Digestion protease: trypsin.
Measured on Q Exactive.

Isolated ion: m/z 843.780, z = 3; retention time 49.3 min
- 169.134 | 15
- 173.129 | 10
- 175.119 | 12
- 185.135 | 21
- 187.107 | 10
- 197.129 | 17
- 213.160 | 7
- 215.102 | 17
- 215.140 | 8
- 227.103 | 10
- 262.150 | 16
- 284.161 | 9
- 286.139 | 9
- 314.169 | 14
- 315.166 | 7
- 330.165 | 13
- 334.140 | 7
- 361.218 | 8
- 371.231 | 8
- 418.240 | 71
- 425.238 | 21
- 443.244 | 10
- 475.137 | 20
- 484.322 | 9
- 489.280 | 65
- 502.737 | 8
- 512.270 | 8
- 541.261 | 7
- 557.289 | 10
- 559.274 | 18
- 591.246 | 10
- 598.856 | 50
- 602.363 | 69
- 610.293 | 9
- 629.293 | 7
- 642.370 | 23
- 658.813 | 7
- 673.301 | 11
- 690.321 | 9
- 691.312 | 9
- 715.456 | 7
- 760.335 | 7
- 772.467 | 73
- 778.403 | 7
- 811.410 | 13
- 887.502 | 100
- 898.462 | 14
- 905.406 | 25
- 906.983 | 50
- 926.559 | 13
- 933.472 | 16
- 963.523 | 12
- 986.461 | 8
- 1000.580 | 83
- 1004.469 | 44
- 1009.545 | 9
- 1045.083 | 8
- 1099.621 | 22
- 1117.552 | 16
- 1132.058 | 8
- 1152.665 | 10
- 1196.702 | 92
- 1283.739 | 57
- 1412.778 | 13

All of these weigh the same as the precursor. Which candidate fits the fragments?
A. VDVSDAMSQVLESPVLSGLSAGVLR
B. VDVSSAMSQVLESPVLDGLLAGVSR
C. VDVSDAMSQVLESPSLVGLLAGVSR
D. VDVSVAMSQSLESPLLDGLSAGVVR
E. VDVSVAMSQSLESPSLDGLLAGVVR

B fits best. Matched b and y ions stand at 6 for A, 22 for B, 10 for C, 10 for D and 10 for E.

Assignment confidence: 0.99
Fragment matches: {"int. PV-CO": 169.134, "y1": 175.119, "a2": 187.107, "int. PV": 197.129, "int. VL": 213.160, "b2": 215.102, "y2": 262.150, "int. SPV": 284.161, "int. LDG": 286.139, "b3": 314.169, "int. SQV": 315.166, "int. LES": 330.165, "y3": 361.218, "y4": 418.240, "int. PVLD": 425.238, "y5": 489.280, "b6-H2O": 541.261, "b6": 559.274, "y12^2+": 598.856, "y6": 602.363, "y13^2+": 642.370, "b7": 690.321, "y7": 715.456, "y8": 772.467, "y9": 887.502, "b9": 905.406, "b10-H2O": 986.461, "y10": 1000.580, "b10": 1004.469, "b11": 1117.552, "y12": 1196.702, "y13": 1283.739, "y14": 1412.778}